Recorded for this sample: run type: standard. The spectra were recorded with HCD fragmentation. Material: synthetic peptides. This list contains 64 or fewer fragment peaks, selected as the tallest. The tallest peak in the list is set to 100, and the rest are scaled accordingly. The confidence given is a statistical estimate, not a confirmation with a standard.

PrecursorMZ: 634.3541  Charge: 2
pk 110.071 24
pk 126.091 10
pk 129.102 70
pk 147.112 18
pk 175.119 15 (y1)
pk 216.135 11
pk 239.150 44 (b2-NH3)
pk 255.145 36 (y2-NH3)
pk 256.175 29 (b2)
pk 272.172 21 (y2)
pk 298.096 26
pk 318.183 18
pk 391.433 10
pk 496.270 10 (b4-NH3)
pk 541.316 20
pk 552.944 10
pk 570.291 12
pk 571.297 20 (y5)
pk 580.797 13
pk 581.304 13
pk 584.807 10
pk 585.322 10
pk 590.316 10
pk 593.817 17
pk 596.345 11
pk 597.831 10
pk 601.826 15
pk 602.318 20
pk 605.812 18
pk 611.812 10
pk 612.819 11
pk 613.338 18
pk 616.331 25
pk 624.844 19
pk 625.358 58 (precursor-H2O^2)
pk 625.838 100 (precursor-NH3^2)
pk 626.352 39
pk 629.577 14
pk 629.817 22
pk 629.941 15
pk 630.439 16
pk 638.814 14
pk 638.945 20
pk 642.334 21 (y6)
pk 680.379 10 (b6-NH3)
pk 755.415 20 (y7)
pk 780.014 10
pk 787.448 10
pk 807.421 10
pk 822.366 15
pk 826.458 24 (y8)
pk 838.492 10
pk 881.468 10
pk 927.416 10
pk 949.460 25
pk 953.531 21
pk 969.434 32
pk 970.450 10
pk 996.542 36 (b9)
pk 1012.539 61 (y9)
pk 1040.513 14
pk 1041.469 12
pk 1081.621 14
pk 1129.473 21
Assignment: VRWALAGNQPR
Estimated probability: 0.99
Also possible: n/a
Mods: none; Calculated monoisotopic mass: 1266.6945 Da; Mass error: -0.7 ppm; Share of listed intensity explained: 38%; Precursor neutral mass: 1266.694 Da; Order not shown by the fragments: V1-R2, G7-Q9